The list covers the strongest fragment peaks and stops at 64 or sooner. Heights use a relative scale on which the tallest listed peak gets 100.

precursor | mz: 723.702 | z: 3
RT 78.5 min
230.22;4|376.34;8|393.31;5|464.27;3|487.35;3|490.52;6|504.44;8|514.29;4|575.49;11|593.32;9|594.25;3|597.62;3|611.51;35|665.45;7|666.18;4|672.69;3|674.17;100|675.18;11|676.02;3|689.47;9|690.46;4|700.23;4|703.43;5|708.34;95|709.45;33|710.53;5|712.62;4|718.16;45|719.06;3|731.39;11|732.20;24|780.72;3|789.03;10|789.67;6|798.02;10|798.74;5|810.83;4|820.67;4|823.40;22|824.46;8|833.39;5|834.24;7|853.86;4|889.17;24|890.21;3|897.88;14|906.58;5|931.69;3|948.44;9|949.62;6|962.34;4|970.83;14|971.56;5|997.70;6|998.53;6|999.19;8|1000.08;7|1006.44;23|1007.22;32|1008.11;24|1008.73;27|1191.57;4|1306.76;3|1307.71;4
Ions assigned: y1 +K[+229.1629] = 376.34, y2 +Q = 504.44, y3 +A = 575.49, y4 +N = 689.47, y6 +QM = 948.44, y9^2 +RIE = 674.17, y10^2 +D = 731.39, y13^2 +AED = 889.17, b1 +[+229.1629]-Y = 393.31, b2 +A = 464.27, b3 +E = 593.32, b4 +D = 708.34, b5 +D = 823.40, b8^2 +RIE = 611.51, b11^2 +QMN = 798.02, b12^2 +A = 833.39, b13^2 +Q = 897.88, y2-17 = 487.35, y11^2 or b11-18^2 = 789.03, b3 13C = 594.25, y4 13C = 690.46, b4 13C = 709.45, b5 13C = 824.46, y6 13C = 949.62
Putative peptide: [+229.1629]-YAEDDRIEQMNAQK[+229.1629]
Posterior probability: 0.99
Elemental formula: C86[13C]8H151N23[15N]2O31S; Calculated mass: 2168.0938 Da; Backbone bonds with an ion: 10 of 13; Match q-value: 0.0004; Protein's organism: Sparus aurata; Precursor neutral mass: 2168.084 Da

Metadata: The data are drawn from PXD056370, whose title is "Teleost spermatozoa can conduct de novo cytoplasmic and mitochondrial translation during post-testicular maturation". The origin of the sample is Sparus aurata. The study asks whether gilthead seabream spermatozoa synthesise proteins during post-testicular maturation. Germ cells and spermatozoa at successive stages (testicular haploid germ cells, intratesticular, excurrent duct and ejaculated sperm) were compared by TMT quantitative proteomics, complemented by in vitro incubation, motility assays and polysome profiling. Enzyme: trypsin. Fragment ions were generated by CID. Low-resolution MS/MS; allow 0.5 m/z on fragment masses.